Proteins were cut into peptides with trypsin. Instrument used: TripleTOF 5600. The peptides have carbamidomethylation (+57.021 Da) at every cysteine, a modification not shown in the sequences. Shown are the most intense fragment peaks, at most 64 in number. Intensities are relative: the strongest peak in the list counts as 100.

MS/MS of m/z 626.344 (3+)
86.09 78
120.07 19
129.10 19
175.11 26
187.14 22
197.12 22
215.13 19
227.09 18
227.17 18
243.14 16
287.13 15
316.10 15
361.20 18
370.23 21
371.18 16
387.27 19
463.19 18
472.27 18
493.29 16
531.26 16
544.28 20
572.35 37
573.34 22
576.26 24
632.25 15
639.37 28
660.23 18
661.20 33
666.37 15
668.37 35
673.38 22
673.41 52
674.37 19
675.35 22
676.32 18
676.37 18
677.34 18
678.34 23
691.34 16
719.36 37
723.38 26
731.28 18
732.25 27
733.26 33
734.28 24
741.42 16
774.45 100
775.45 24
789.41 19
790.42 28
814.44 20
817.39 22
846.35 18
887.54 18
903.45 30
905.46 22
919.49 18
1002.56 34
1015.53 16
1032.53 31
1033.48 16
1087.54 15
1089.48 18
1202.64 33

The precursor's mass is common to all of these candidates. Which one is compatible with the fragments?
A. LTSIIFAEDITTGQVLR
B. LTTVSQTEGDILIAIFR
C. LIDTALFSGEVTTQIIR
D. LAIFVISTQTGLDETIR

The answer is LTSIIFAEDITTGQVLR, option A. Matching b and y ions: 8 for A, 0 for B, 1 for C and 2 for D.

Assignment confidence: 99%
Peaks accounted for: 387.27 y3; 572.35 y5; 673.41 y6; 774.45 y7; 887.54 y8; 1002.56 y9; 1202.64 y11; 675.35 y12++; 723.38 y13-NH3++; 187.14 a2; 287.13 int(TGQ); 463.19 int(FAED); 86.09 immonium L/I